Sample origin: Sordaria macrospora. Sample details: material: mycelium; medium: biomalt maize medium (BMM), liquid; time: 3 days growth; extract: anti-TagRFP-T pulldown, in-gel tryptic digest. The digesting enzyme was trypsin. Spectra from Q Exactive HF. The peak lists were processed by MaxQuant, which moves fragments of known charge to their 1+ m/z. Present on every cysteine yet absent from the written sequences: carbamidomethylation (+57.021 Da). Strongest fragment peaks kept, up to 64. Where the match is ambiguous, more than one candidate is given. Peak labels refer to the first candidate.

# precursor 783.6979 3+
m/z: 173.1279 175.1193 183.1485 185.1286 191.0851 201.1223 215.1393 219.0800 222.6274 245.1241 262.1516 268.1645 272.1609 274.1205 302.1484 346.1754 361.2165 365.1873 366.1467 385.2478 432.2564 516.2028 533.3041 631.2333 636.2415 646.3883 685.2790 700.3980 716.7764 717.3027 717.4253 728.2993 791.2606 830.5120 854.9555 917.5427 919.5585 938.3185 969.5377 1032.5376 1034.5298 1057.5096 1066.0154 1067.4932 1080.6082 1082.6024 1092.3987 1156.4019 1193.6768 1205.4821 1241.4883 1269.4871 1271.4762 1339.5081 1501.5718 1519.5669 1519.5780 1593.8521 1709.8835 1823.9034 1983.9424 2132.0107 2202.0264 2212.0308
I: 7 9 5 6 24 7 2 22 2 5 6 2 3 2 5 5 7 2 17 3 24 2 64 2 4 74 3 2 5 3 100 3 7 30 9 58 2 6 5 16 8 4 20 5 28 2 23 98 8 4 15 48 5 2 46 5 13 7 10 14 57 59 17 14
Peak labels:
y1 175.1193
y2 262.1516
y3 361.2165
y4 432.2564
y5 533.3041
y6 646.3883
y7 717.4253
y8 830.5120
y9 917.5427
y10 1080.6082
y11 1193.6768
y14 1593.8521
y15²⁺ 854.9555
y16 1823.9034
y17 1983.9424
y18²⁺ 1066.0154
y19 2202.0264
b2 219.0800
b3 366.1467
b9 1156.4019
b10 1269.4871
b11²⁺ 716.7764
b12 1519.5780
y2-NH3 245.1241
y7-NH3 700.3980
y18-NH3²⁺ 1057.5096
b3-CH4SO 302.1484
b9-CH4SO 1092.3987
b10-CH4SO 1205.4821
b12-H2O 1501.5718
a2 191.0851
a10 1241.4883
int. SL-CO 173.1279
int. LA 185.1286
int. SL 201.1223
int. LT 215.1393
int. SLA 272.1609
int. DDRE 516.2028
Sequences that fit:
1. M(ox)AFCDDREDIYSLALTAVSR [99%]
Chemical formula: C99H157N27O35S2
Monoisotopic mass: 2348.0777 Da
Protein match: Hydroxymethylglutaryl-CoA synthase (SMACR_06340, A0A8S8ZYV6)
Protein's organism: Sordaria macrospora
Residues whose order the peaks leave open: R7-D9